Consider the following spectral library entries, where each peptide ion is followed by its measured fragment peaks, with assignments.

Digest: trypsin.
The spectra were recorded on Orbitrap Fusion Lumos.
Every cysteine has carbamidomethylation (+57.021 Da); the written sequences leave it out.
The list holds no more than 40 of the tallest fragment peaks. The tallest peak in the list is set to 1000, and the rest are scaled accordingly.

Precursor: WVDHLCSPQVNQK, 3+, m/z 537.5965
129.102 <155> "y1-H2O"
130.086 <86> "y1-NH3"
132.081 <227>
133.043 <106> "immonium C(cam)"
147.113 <152> "y1"
159.092 <470> "immonium W"
170.060 <390>
226.119 <125> "int(PQ)"
241.134 <99>
253.093 <165> "int(DH)"
258.160 <143> "a2"
366.176 <102> "int(DHL)"
372.185 <98> "y3-NH3"
389.213 <314> "y3"
488.282 <383> "y4"
493.219 <125>
521.215 <237>
599.314 <198> "y5-NH3"
616.342 <162> "y5"
634.298 <216>
651.323 <130> "b5"
678.354 <105>
696.368 <174> "y6-NH3"
701.339 <133>
703.317 <327>
712.850 <140> "y12++"
713.393 <1000> "y6"
766.332 <147>
794.328 <224>
800.428 <230> "y7"
814.424 <103>
841.397 <99>
881.358 <202>
898.386 <122> "b7"
960.454 <246> "y8"
1055.545 <106>
1073.539 <140> "y9"
1073.613 <521>
1210.596 <213> "y10"
1325.627 <110> "y11"
Probability correct: 0.99

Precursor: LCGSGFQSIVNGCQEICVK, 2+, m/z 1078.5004
120.080 <189> "immonium F"
131.117 <225>
133.043 <183> "immonium C(cam)"
147.112 <155> "y1"
232.110 <147>
240.133 <179>
246.181 <128> "y2"
257.099 <255>
274.121 <340> "b2"
305.091 <180> "int(CGS)"
321.155 <147>
331.143 <141> "b3"
349.150 <115> "int(GSGF)"
400.165 <98> "b4-H2O"
406.212 <779> "y3"
420.186 <127> "int(SGFQ)"
475.158 <158> "int(GCQE)"
481.184 <176>
509.181 <142>
519.293 <445> "y4"
589.204 <160>
594.272 <188>
637.238 <149>
648.336 <278> "y5"
671.240 <109>
702.291 <102>
776.396 <197> "y6"
784.319 <98>
801.345 <143>
819.341 <202> "b8-H2O"
936.419 <146> "y7"
993.445 <578> "y8"
994.428 <98>
1090.465 <129> "y9-NH3"
1107.487 <883> "y9"
1189.521 <106> "y10-NH3"
1206.559 <1000> "y10"
1319.641 <334> "y11"
1406.671 <520> "y12"
1517.712 <101> "y13-NH3"
Probability correct: 0.99

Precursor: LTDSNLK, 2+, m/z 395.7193
110.071 <124>
125.107 <92>
129.102 <194> "y1-H2O"
130.086 <93> "y1-NH3"
136.076 <529>
142.123 <302>
147.113 <236> "y1"
152.107 <181>
169.133 <95>
175.119 <127>
187.144 <427> "a2"
201.122 <68>
202.082 <180> "int(SN)"
207.113 <112>
214.130 <78>
215.139 <126> "b2"
217.082 <166> "int(TD)"
260.196 <256> "y2"
289.113 <70>
299.098 <98> "int(DSN-H2O)"
307.142 <65>
317.109 <220> "int(DSN)"
357.213 <103> "y3-NH3"
374.239 <146> "y3"
400.146 <181>
418.156 <224> "int(TDSN)"
444.245 <68> "y4-NH3"
461.271 <584> "y4"
486.217 <79>
503.249 <92> "a5"
514.215 <60> "b5-NH3"
531.241 <153> "b5"
557.303 <254>
559.272 <88> "y5-NH3"
576.298 <674> "y5"
610.331 <108>
628.339 <138>
659.334 <91> "y6-H2O"
677.345 <1000> "y6"
687.329 <68>
Probability correct: 0.99